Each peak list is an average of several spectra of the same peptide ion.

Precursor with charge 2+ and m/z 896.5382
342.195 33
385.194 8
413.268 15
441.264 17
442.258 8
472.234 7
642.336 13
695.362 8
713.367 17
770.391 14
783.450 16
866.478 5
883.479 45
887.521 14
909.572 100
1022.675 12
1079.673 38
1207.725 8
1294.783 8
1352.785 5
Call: LIDVGSGAGLPGLILAVAR
Posterior probability: 99%
Molecular formula: C81H142N22O23
Share of listed intensity explained: 92%
Cleavages seen: 9 of 18
Identified fragments:
342.195 33 [b3]
385.194 8 [n/a]
413.268 15 [a4]
441.264 17 [b4]
442.258 8 [n/a]
472.234 7 [n/a]
642.336 13 [b7]
695.362 8 [b8-H2O]
713.367 17 [b8]
770.391 14 [b9]
783.450 16 [y17++]
866.478 5 [n/a]
883.479 45 [b10]
887.521 14 [prec-H2O++]
909.572 100 [y9]
1022.675 12 [y10]
1079.673 38 [y11]
1207.725 8 [y13]
1294.783 8 [y14]
1352.785 5 [n/a]

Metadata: Source species: Zea mays. The fragmentation method was CID.